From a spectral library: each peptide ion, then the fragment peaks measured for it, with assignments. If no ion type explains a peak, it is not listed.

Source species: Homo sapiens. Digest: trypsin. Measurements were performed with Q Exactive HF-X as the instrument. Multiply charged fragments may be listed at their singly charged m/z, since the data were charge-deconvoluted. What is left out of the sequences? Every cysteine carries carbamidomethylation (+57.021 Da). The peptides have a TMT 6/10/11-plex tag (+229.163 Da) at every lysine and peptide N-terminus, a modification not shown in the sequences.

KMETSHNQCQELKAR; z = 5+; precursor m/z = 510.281
mass=101.071, height=0.07 Imm-Q
mass=102.055, height=0.09 Imm-E
mass=110.072, height=1.00 Imm-H
mass=112.087, height=0.04 Imm-R-NH3
mass=175.119, height=0.28 y1+
mass=230.171, height=0.49 whole tag
mass=246.157, height=0.05 y2+
mass=423.275, height=0.05 y5++
mass=487.305, height=0.09 y6++
mass=559.435, height=0.05 a1+
mass=587.430, height=0.06 b1+
mass=679.859, height=0.04 y9-NH3++
mass=716.500, height=0.17 y4+
mass=718.471, height=0.07 b2+
mass=819.518, height=0.09 a3+
mass=847.513, height=0.28 b3+
mass=920.568, height=0.18 a4+
mass=930.550, height=0.05 b4-H2O+
mass=948.561, height=0.35 b4+
mass=956.577, height=0.14 y6-NH3+
mass=1007.597, height=0.44 a5+
mass=1017.583, height=0.28 b5-H2O+
mass=1035.593, height=0.84 b5+
mass=1133.634, height=0.41 y7+
mass=1144.658, height=0.54 a6+
mass=1154.645, height=0.07 b6-H2O+
mass=1172.652, height=0.23 b6+
mass=1244.668, height=0.18 y8-NH3+
mass=1286.696, height=0.30 b7+
mass=1375.735, height=0.31 y9+
mass=1397.730, height=0.08 b8-NH3+
mass=1414.753, height=0.13 b8+
P(correct): 0.99

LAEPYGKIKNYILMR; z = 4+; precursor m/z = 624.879
mass=102.055, height=0.03 Imm-E
mass=136.076, height=0.07 Imm-Y
mass=158.093, height=0.04 y1-NH3+
mass=175.119, height=0.27 y1+
mass=230.171, height=0.53 whole tag
mass=289.134, height=0.04 y2-NH3+
mass=315.260, height=0.10 a1+
mass=343.255, height=0.17 b1+
mass=414.293, height=0.14 b2+
mass=419.245, height=0.03 y3+
mass=515.340, height=0.05 a3+
mass=543.336, height=0.27 b3+
mass=809.436, height=0.04 y6+
mass=1166.693, height=0.04 y7+
mass=1217.732, height=0.04 b7+
mass=1279.778, height=0.05 y8+
mass=1688.077, height=0.03 b9+
mass=1694.064, height=0.05 y10+
mass=1802.120, height=0.12 b10+
mass=1937.188, height=0.14 a11+
mass=1954.177, height=0.15 y12+
mass=1955.179, height=0.23 y12+ M+1
mass=1965.183, height=0.18 b11+
mass=2050.271, height=0.08 a12+
mass=2078.270, height=0.13 b12+
mass=2154.252, height=0.06 y14+
mass=2155.259, height=0.09 y14+ M+1
mass=2191.354, height=0.08 b13+
mass=2496.505, height=1.00 precursor+
P(correct): 0.99

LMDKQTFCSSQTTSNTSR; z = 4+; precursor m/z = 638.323
mass=101.071, height=0.11 Imm-Q
mass=120.081, height=0.36 Imm-F
mass=133.043, height=0.15 Imm-C(cam)
mass=158.093, height=0.10 y1-NH3+
mass=175.119, height=0.41 y1+
mass=230.171, height=1.00 whole tag
mass=343.255, height=0.12 b1+
mass=477.242, height=0.10 y4+
mass=564.275, height=0.30 y5+
mass=589.321, height=0.15 b3+
mass=665.323, height=0.28 y6+
mass=766.371, height=0.31 y7+
mass=894.427, height=0.08 y8+
mass=946.582, height=0.45 b4+
mass=1046.647, height=0.14 a5+
mass=1074.641, height=0.55 b5+
mass=1147.693, height=0.21 a6+
mass=1157.678, height=0.46 b6-H2O+
mass=1175.689, height=0.71 b6+
mass=1294.762, height=0.31 a7+
mass=1322.758, height=0.48 b7+
mass=1454.793, height=0.22 a8+
mass=1482.789, height=0.19 b8+
mass=1551.811, height=0.11 b9-H2O+
mass=1638.842, height=0.10 b10-H2O+
P(correct): 0.99